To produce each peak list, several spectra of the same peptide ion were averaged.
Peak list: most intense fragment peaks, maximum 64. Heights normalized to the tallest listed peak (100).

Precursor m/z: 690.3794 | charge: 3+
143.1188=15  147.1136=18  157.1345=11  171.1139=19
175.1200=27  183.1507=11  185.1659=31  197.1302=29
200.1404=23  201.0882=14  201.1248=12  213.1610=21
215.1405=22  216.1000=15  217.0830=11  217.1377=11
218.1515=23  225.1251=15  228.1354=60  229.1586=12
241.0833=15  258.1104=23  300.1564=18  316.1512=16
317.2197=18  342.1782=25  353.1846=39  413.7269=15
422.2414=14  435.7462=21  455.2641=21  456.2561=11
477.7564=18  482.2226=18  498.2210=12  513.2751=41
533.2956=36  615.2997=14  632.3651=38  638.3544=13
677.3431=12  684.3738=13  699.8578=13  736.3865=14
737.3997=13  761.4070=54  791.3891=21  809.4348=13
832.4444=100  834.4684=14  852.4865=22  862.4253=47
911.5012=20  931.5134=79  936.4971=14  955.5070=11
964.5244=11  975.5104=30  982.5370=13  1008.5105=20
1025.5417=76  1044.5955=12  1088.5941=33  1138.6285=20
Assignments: [(147.1136, "y1 +K"), (218.1515, "y2 +A"), (317.2197, "y3 +V"), (533.2956, "y5 +SE"), (632.3651, "y6 +V"), (761.4070, "y7 +E"), (832.4444, "y8 +A"), (931.5134, "y9 +V"), (1044.5955, "y10 +I"), (228.1354, "b2 +[Carbamyl]-AL"), (342.1782, "b3 +N"), (455.2641, "b4 +L"), (413.7269, "b7++ +QDK"), (477.7564, "b8++ +Q"), (1025.5417, "b9 +A"), (513.2751, "b9++"), (1138.6285, "b10 +I"), (201.1248, "y2-NH3"), (936.4971, "b8-H2O"), (1008.5105, "b9-NH3"), (200.1404, "a2"), (684.3738, "parent-H2O+++"), (143.1188, "VA-CO internal"), (171.1139, "VA internal"), (185.1659, "IV-CO internal"), (201.0882, "AE internal"), (213.1610, "IV internal"), (217.0830, "SE internal"), (300.1564, "VAE internal"), (316.1512, "EVS internal")]
ID: [Carbamyl]-ALNLQDKQAIVAEVSEVAK
Confidence in the match: 0.99
PTMs: carbamylation on the N-terminus; Chemical formula: C89H153N25O31; Matched intensity: 59%; From protein: Large ribosomal subunit protein uL10 (rplJ, P0A7J3); Protein's organism: Escherichia coli

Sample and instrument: Source organism: Escherichia coli. Acquired with HCD fragmentation.